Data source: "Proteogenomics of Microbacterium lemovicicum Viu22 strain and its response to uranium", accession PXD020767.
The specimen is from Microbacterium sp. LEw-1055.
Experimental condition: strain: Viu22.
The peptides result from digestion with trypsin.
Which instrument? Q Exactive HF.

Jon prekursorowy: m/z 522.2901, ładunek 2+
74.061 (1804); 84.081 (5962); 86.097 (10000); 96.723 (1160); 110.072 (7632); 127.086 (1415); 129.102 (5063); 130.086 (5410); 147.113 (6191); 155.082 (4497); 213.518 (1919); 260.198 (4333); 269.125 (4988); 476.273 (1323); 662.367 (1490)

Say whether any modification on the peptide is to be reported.
No, there is none to report.

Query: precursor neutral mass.
From (m/z − 1.00728) × 2 we get 1042.566 Da.

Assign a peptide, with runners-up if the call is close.
PGNLSVTDLK, 99%

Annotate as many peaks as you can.
86.097 imm(L/I); 147.113 y1+; 84.081 imm(K-NH3); 130.086 y1-NH3+; 129.102 y1-H2O+; 269.125 b3+; 155.082 b2+; 260.198 y2+; 74.061 imm(T); 662.367 y6+; 127.086 a2+; 476.273 y4+

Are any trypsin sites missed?
Missed sites: 0.

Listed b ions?
b2 and b3.